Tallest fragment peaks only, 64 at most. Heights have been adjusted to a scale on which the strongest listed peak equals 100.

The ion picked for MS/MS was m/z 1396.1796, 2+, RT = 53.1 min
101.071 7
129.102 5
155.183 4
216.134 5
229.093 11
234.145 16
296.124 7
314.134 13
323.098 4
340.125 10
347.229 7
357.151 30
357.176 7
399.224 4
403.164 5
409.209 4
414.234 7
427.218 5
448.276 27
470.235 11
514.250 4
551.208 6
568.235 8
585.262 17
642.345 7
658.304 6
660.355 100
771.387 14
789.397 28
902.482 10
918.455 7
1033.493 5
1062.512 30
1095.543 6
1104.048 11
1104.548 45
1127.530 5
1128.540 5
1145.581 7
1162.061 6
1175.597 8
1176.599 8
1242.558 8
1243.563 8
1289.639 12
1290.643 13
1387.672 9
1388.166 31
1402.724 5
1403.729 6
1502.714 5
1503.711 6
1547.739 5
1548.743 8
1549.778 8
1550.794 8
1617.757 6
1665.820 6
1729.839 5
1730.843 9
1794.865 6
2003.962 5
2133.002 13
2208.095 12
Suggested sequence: NNQLDPTSKEDFLNIC[Carbamidomethyl]IEPDTISK
Est. probability: 0.99
Also possible: nothing close
Mods: carbamidomethylation on C16; Chemical formula: C119H191N31O44S; Calculated monoisotopic mass: 2790.3382 Da; Share of listed intensity explained: 75%; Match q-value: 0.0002; Protein: Acylglycerol kinase, mitochondrial (AGK, Q53H12); Neutral mass: 2790.345 Da; Order taken from the database: P6-E10, P19-D20, S23-K24
Fragment assignments:
101.071 7 immonium Q
129.102 5 y1-H2O
155.183 4 unassigned
216.134 5 y2-H2O
229.093 11 b2
234.145 16 y2
296.124 7 internal DPT-H2O
314.134 13 internal DPT
323.098 4 unassigned
340.125 10 b3-NH3
347.229 7 y3
357.151 30 b3
357.176 7 internal QLD
399.224 4 unassigned
403.164 5 internal C[Carbamidomethyl]IE
409.209 4 unassigned
414.234 7 internal PTSK
427.218 5 internal LDPT
448.276 27 y4
470.235 11 b4
514.250 4 internal PDTIS
551.208 6 unassigned
568.235 8 b5-NH3
585.262 17 b5
642.345 7 y6-H2O
658.304 6 internal PTSKED
660.355 100 y6
771.387 14 y7-H2O
789.397 28 y7
902.482 10 y8
918.455 7 unassigned
1033.493 5 unassigned
1062.512 30 y9
1095.543 6 y19-NH3 2+
1104.048 11 y19 2+
1104.548 45 unassigned
1127.530 5 b10
1128.540 5 b10 isotope
1145.581 7 unassigned
1162.061 6 unassigned
1175.597 8 y10
1176.599 8 y10 isotope
1242.558 8 b11
1243.563 8 b11 isotope
1289.639 12 y11
1290.643 13 y11 isotope
1387.672 9 precursor-NH3 2+
1388.166 31 unassigned
1402.724 5 y12
1403.729 6 y12 isotope
1502.714 5 b13
1503.711 6 b13 isotope
1547.739 5 unassigned
1548.743 8 unassigned
1549.778 8 y13
1550.794 8 y13 isotope
1617.757 6 unassigned
1665.820 6 unassigned
1729.839 5 b15
1730.843 9 b15 isotope
1794.865 6 unassigned
2003.962 5 unassigned
2133.002 13 unassigned
2208.095 12 unassigned

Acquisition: The biological source of the sample is Homo sapiens. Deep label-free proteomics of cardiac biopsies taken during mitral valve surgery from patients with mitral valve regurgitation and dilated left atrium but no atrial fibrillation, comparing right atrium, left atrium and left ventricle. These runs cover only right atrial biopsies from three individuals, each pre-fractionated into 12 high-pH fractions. The sample: material: right atrium biopsy; clinical group: mitral valve regurgitation; fraction: 11. Protein cleavage by trypsin. The instrument in this experiment was Q Exactive; ions were fragmented by HCD.